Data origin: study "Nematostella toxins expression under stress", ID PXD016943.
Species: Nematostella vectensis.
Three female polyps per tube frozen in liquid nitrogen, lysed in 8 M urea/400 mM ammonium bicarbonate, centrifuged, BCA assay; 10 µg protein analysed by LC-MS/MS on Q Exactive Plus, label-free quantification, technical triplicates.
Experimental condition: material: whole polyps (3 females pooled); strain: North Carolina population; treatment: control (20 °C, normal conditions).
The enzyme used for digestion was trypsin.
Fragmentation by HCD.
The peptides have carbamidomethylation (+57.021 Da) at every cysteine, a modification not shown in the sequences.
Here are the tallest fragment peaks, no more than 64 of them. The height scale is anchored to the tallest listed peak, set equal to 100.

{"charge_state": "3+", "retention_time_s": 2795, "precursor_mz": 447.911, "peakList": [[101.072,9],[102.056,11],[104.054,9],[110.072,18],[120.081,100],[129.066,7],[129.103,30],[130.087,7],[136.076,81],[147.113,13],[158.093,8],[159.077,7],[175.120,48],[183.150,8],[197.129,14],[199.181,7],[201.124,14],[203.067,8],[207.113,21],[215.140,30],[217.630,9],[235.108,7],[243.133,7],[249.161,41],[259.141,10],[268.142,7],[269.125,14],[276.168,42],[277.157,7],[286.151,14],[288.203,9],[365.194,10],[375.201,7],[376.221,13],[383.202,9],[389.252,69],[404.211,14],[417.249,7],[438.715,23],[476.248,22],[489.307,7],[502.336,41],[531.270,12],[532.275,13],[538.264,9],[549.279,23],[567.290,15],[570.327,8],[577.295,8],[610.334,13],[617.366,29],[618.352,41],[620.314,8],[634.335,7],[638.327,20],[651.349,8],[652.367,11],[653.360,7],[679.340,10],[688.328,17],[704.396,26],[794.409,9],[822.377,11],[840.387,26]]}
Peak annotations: y1 +R at 175.120 | y2 +T at 276.168 | y3 +I at 389.252 | y4 +L at 502.336 | y5 +D at 617.366 | y6 +S at 704.396 | b2 +ER at 286.151 | b3 +P at 383.202 | b5 +PS at 567.290 | b6 +A at 638.327 | b8 +SD at 840.387 | y1-17 at 158.093 | y2-17 at 259.141 | b2-18 at 268.142 | b2-17 at 269.125 | b3-18 at 365.194 | b5-18 at 549.279 | b6-18 at 620.314 | b8-18 at 822.377 | a1 at 102.056 | a6 at 610.334
Peptide: ERPPSASDLITR, probability 0.99
Modifications: none | Calculated mass: 1340.7048 Da | Intensity explained: 39% | Bonds covered: 9 of 11 | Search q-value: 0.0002 | Neutral mass: 1340.711 Da | Order not fixed by the main ion series: E1-R2, P4-S5